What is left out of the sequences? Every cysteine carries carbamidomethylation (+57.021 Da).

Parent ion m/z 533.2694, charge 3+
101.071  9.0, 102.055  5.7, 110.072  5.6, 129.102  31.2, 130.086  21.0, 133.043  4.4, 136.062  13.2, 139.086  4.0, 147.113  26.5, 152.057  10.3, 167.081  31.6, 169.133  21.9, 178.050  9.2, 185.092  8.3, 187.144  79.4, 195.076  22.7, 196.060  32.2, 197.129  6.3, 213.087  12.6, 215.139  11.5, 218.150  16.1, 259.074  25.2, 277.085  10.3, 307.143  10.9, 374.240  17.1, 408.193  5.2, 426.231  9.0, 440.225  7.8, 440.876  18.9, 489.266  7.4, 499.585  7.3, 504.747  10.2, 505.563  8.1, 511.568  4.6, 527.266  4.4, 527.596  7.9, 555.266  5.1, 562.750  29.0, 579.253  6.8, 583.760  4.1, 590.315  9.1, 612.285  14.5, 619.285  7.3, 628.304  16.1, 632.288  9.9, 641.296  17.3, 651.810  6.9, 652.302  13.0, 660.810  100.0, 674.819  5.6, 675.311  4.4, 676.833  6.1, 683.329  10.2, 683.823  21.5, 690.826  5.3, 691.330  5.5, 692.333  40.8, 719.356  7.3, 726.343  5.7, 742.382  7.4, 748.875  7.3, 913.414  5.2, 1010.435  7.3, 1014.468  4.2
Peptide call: TLQNREHETN[+0.9840]GVAK (confident)
Mods: deamidation on N10; Molecular formula: C65H108N22O25; Calculated monoisotopic mass: 1596.7856 Da; Intensity explained: 48%; Bond coverage: 11 of 13; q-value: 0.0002; Source protein: Signal transducer and activator of transcription 1-alpha/beta (STAT1, P42224); Organism: Homo sapiens; Observed mass: 1596.786 Da
Fragment assignments: 187.14 a2, 692.33 y12(2+), 129.10 y1-H2O, 147.11 y1, 683.82 y12-NH3(2+), 130.09 y1-NH3, 641.30 b11(2+), 374.24 y4, 628.30 y11(2+), 218.15 y2, 215.14 b2, 504.75 b8(2+), 683.33 y12-H2O(2+), 632.29 b11-H2O(2+), 590.32 y6, 101.07 immonium Q, 527.60 prec-NH3(3+), 440.23 b7(2+), 489.27 y5, 742.38 b6, 748.88 y13(2+), 719.36 y7, 499.59 y13(3+), 197.13 b2-H2O, 726.34 b13(2+), 102.06 immonium E, 110.07 immonium H, 691.33 b12(2+) iso1, 690.83 b12(2+), 555.27 b9(2+), 527.27 prec-H2O(3+)

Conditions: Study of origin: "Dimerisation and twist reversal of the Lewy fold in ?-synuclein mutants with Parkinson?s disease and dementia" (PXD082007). The sample under study is from Homo sapiens. Sample details: material: brain; extract: sarkosyl-insoluble fraction; method: label-free LC-MS/MS, Q Exactive Plus. Digestion was done with trypsin. Fragmentation = HCD.